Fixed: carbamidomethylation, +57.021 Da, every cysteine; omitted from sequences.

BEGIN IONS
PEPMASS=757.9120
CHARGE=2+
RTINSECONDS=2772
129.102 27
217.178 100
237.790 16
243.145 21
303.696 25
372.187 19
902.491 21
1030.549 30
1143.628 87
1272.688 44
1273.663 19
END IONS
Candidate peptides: {"NKEIQETAEILAR": 0.90}
Molecular formula: C64H111N19O23 | Calculated monoisotopic mass: 1513.8100 Da | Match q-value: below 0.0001 | Source protein: ATP-dependent Clp protease ATP-binding subunit (IGS65_003420, A0AAX1K4C1) | Order not shown by the fragments: N1-K2, E6-R13
Identified fragments:
y8	902.491
y9	1030.549
y10	1143.628
y11	1272.688
b2	243.145
b3	372.187

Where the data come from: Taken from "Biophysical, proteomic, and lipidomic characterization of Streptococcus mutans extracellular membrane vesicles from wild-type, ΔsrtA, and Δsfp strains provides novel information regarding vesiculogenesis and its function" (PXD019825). Organism: Streptococcus mutans serotype C. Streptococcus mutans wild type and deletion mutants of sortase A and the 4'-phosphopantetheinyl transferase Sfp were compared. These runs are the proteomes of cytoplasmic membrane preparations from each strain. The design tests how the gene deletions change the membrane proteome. Experimental condition: material: cytoplasmic membrane; medium: Terleckyj defined medium; genotype: srtA deletion. Digestion protease: trypsin. Spectra were acquired on Q Exactive HF.